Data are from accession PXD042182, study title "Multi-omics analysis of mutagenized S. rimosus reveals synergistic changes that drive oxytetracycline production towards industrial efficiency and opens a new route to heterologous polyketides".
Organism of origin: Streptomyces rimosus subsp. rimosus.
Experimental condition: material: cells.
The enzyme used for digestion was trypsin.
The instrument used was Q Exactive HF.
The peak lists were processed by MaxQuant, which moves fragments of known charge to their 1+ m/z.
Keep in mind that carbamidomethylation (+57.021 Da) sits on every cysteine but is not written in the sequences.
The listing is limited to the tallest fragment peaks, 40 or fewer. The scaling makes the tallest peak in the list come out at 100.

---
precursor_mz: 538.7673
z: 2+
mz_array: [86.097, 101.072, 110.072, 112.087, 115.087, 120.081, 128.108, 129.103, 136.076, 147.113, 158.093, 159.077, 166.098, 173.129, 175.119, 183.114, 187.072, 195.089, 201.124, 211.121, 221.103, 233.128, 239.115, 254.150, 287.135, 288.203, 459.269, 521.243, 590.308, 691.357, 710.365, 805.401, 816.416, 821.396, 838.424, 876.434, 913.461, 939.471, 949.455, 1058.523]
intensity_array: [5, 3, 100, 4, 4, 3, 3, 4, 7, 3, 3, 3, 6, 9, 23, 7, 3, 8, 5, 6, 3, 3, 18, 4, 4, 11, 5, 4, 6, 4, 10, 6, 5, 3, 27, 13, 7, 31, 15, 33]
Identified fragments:
101.07  imm(Q)
110.07  imm(H)
112.09  imm(R-NH3)
120.08  imm(F)
158.09  y1-NH3
159.08  int GT
175.12  y1
211.12  a2
221.10  b2-H2O
239.12  b2
287.14  int TQG
710.37  y6
821.40  y7-NH3
838.42  y7
939.47  y8
Leading candidate: HTQGTMVFR - 99%
Monoisotopic mass: 1075.5233 Da | Error: -3.0 ppm | Share of listed intensity explained: 58% | Bonds covered: 4 of 8 | Species: Streptomyces rimosus | Neutral mass: 1075.520 Da | Order not fixed by the main ion series: G4-F8